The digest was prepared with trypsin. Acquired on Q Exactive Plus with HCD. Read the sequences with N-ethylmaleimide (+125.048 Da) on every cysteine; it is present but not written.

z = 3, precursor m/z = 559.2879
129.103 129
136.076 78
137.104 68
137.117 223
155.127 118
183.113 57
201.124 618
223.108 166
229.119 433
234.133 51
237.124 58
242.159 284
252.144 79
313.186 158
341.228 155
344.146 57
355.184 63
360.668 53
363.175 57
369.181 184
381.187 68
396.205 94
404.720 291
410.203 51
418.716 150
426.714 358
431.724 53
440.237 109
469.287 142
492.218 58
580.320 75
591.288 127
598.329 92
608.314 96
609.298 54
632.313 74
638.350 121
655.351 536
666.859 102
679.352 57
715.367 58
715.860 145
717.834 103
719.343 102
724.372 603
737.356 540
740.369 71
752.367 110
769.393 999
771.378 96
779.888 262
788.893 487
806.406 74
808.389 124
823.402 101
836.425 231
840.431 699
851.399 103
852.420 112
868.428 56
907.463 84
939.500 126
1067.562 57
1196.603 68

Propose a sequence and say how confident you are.
  VEDK(+8)EQVANGEQVSK(+8)	99%

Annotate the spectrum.
769.393 [y7], 840.431 [y8], 201.124 [a2], 724.372 [y13^2], 737.356 [b6], 655.351 [y6], 788.893 [y14^2], 229.119 [b2], 242.159 [y2], 779.888 [y14-H2O^2], 836.425 [b7], 137.117 [y1-H2O], 369.181 [b6^2], 341.228 [y3], 418.716 [b7^2], 715.860 [y13-NH3^2], 469.287 [y4], 591.288 [b5-H2O], 939.500 [y9], 155.127 [y1], 752.367 [y7-NH3], 666.859 [y12^2], 719.343 [b6-H2O], 823.402 [y8-NH3], 598.329 [y5], 907.463 [b8], 252.144 [internal DK(+8)], 580.320 [y5-H2O], 381.187 [internal EDK(+8)], 1196.603 [y11], 715.367 [y13-H2O^2], 344.146 [b3], 1067.562 [y10], 363.175 [internal EDK(+8)-H2O], 609.298 [b5], 360.668 [b6-NH3^2], 410.203 [b7-NH3^2]

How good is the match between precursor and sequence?
With a calculated m/z of 559.2871, the error comes to +1.4 ppm.

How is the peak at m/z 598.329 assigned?
It is y5 at m/z 598.329: the last 5 residues (EQVSK), charge 1+.